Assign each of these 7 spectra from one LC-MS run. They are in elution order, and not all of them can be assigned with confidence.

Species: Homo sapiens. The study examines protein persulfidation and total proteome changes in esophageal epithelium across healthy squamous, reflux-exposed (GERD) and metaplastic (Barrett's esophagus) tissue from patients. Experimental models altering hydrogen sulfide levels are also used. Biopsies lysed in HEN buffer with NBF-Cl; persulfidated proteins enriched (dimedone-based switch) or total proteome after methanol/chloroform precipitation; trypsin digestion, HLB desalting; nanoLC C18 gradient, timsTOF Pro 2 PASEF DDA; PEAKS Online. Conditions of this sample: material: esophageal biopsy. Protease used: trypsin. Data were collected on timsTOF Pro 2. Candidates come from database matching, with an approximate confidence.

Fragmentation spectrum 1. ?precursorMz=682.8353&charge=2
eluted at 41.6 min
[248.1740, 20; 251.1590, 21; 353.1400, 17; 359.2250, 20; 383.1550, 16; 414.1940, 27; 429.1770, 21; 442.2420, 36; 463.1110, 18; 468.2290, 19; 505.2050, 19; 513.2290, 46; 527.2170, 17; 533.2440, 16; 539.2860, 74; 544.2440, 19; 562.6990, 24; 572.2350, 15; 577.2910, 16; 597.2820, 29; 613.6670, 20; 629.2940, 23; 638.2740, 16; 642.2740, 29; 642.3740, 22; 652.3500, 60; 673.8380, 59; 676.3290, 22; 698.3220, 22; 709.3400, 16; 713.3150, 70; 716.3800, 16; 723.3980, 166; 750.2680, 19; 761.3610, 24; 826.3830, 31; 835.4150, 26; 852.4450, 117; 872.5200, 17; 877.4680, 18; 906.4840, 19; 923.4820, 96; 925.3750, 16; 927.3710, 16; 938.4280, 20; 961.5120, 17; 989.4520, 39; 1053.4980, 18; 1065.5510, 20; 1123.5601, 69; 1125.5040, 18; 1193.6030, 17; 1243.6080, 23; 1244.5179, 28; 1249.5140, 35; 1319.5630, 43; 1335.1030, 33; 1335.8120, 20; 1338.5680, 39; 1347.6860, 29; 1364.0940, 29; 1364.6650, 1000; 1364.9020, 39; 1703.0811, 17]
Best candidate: SKD(-h2o)EAEALYQTK
Confidence: 35%
Other possibilities: SKDE(-h2o)AEALYQTK (30%); S(-h2o)KDEAEALYQTK (25%)
The fragments leave the site open.
Peak identities under the best match: 1364.6650 (prec), 723.3980 (y6), 852.4450 (y7), 923.4820 (y8), 539.2860 (y4), 713.3150 (b7), 673.8380 (prec-H2O++), 513.2290 (b5), 989.4520 (b9), 826.3830 (b8), 642.2740 (b6), 835.4150 (y7-NH3)

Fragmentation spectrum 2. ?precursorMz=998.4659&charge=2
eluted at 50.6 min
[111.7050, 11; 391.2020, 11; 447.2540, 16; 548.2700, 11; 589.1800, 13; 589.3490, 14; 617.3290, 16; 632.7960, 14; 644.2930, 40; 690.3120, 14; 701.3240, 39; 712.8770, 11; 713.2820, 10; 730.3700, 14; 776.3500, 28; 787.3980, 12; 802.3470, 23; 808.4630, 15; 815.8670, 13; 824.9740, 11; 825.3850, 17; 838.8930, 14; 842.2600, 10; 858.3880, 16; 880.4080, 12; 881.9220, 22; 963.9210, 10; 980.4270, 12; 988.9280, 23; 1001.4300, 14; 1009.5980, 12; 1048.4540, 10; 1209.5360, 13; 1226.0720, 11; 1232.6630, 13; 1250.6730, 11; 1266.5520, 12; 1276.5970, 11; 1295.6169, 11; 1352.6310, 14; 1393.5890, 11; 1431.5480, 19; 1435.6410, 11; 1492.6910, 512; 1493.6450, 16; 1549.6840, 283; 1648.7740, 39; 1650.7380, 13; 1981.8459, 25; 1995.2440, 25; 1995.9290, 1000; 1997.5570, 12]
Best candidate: SFIVGP(ox)P(ox)GP(ox)P(ox)GPQGPP(ox)GDSR
Confidence: 15%
Other possibilities: SFIVGP(ox)P(ox)GPP(ox)GP(ox)QGPP(ox)GDSR (15%)
The fragments leave the site open.
Peak identities under the best match: 1995.9290 (prec), 1492.6910 (y15), 1549.6840 (y16), 644.2930 (y6), 1648.7740 (y17), 701.3240 (y7), 447.2540 (b4), 617.3290 (b6), 1352.6310 (b14), 690.3120 (y14++), 730.3700 (b7), 1209.5360 (y12), 815.8670 (y17-H2O++), 787.3980 (b8), 1266.5520 (y13), 1295.6169 (b13)

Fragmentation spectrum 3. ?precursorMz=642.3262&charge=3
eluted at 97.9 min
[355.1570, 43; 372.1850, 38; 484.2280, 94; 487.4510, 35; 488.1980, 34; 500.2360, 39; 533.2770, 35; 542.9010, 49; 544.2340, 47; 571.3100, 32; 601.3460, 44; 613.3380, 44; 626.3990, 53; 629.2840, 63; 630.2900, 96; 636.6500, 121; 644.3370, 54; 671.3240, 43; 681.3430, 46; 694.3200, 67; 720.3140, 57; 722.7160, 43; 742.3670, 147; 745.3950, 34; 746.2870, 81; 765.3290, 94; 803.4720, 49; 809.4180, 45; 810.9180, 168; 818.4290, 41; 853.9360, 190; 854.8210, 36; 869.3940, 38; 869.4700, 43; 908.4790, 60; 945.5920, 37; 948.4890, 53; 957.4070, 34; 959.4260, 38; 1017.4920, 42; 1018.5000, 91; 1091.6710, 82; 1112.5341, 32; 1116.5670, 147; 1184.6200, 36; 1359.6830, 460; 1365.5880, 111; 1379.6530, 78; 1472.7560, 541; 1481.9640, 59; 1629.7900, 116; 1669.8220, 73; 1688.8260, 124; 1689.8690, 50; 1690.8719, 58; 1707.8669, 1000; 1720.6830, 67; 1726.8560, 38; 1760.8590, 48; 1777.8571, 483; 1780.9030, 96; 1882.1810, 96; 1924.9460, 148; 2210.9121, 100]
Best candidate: FASFIDKVQFLEQQN(-nh3)K
Confidence: 55%
Other possibilities: FASFIDKVQFLEQQ(-nh3)NK (15%)
The fragments leave the site open.
Peak identities under the best match: 1472.7560 (y12), 1359.6830 (y11), 853.9360 (y14++), 742.3670 (y6), 1116.5670 (y9), 636.6500 (prec-NH3+++), 629.2840 (y5), 908.4790 (b8), 1760.8590 (b15-H2O), 809.4180 (b7), 355.1570 (y3-NH3), 1017.4920 (y8), 500.2360 (y4), 372.1850 (y3)

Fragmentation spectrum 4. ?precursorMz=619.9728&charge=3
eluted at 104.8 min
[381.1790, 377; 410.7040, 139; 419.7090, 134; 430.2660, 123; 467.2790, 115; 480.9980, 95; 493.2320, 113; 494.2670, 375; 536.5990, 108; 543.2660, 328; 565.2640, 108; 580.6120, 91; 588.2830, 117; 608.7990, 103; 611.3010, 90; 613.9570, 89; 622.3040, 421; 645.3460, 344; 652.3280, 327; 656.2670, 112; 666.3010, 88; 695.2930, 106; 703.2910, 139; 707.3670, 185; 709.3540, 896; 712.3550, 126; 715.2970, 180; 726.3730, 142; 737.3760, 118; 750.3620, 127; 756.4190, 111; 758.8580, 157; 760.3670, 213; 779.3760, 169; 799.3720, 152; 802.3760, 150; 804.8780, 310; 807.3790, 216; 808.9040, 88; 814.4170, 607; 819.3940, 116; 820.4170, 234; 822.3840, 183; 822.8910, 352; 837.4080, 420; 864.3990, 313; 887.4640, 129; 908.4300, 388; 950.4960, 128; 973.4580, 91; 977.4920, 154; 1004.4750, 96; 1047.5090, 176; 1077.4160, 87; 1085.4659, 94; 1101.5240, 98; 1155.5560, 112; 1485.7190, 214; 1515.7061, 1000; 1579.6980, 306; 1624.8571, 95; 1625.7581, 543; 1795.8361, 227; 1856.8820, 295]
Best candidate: TLQGLEIELQSQLSM(ox)K + an aluminium ion in place of three protons (+23.958 Da) (site open)
Confidence: 45%
Other possibilities: TIQGLEIELQSQLSM(ox)K plus an aluminium ion in place of three protons (+23.958 Da), site not determined (45%)
The sequence fits with Ile and with Leu.
Peak identities under the best match: 1515.7061 (y13), 709.3540 (y6), 1625.7581 (y14-H2O), 837.4080 (y7), 908.4300 (b8), 381.1790 (y3), 494.2670 (y4), 822.8910 (y14++ 13C), 822.3840 (y14++), 779.3760 (b7), 410.7040 (y7-NH3++), 950.4960 (y8), 430.2660 (y4-CH4SO), 819.3940 (y7-H2O), 1004.4750 (b9-NH3), 666.3010 (b6)

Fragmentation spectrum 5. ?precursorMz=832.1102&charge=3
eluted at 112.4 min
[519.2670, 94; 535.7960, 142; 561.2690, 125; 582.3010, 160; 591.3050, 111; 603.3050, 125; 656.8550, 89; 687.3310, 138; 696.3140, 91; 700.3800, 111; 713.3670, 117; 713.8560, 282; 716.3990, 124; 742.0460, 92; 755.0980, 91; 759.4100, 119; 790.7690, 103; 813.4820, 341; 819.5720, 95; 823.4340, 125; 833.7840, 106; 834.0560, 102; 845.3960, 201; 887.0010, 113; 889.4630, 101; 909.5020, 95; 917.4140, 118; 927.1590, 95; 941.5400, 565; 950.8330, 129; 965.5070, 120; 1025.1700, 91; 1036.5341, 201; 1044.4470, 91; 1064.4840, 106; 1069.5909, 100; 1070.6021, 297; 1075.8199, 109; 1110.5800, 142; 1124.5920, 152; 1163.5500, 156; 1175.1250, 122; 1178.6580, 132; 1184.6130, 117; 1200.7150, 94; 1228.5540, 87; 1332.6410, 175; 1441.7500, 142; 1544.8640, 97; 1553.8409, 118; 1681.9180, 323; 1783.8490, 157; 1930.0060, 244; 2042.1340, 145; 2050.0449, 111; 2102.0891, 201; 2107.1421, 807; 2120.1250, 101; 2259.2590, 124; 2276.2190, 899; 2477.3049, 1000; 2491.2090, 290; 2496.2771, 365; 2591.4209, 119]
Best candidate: unassigned

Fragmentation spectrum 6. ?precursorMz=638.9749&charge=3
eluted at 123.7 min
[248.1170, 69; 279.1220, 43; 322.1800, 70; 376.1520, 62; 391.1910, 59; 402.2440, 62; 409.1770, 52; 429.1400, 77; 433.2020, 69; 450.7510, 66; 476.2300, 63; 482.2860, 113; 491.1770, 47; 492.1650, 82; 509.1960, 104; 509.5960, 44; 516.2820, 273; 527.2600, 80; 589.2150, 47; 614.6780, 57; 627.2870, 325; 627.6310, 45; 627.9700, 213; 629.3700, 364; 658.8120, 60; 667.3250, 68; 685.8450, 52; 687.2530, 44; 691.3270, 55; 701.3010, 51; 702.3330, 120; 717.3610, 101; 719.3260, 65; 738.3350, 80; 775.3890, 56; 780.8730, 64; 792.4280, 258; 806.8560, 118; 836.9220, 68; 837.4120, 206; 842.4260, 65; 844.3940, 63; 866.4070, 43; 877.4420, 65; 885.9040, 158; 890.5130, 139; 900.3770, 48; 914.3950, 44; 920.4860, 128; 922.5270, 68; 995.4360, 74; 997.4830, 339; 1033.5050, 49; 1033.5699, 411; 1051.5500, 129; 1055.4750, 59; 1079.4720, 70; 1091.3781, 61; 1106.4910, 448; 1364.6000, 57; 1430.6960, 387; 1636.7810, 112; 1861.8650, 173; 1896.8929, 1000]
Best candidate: QNLEPLFEQYINNLR with an aluminium ion in place of three protons (+23.958 Da) (unlocalised)
Confidence: 90%
Peak identities: 1430.6960 (y11), 629.3700 (y5), 516.2820 (y4), 792.4280 (y6), 920.4860 (y7), 995.4360 (b8), 667.3250 (y10++), 836.9220 (y13++), 842.4260 (b7), 402.2440 (y3), 658.8120 (y10-NH3++), 1055.4750 (y8-H2O)

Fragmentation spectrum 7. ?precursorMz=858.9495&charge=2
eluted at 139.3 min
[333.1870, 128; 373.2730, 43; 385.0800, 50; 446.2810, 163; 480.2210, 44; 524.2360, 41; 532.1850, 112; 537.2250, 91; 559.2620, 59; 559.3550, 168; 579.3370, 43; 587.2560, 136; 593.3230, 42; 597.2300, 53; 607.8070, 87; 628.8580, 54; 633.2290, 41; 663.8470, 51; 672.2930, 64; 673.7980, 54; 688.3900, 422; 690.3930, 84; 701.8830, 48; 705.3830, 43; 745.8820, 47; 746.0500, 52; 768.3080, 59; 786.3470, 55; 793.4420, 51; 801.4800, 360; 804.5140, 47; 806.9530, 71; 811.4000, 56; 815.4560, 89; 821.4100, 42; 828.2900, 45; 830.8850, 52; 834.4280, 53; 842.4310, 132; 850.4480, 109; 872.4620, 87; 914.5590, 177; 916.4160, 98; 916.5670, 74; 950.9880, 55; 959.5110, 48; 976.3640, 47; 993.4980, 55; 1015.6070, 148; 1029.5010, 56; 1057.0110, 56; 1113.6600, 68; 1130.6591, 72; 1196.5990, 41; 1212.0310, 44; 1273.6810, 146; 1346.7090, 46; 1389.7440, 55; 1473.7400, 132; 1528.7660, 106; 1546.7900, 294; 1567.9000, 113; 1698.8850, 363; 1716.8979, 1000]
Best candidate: GLGTDE(me)DTLIEILASR
Confidence: 75%
Other possibilities: GLGTDED(me)TLIEILASR (15%)
The fragments leave the site open.
Peak identities under the best match: 1716.8979 (prec), 688.3900 (y6), 801.4800 (y7), 1546.7900 (y14), 914.5590 (y8), 559.3550 (y5), 446.2810 (y4), 1015.6070 (y9), 1273.6810 (y11), 587.2560 (b6), 333.1870 (y3), 850.4480 (prec-NH3++), 1528.7660 (y14-H2O), 916.4160 (b9), 1130.6591 (y10), 1029.5010 (b10)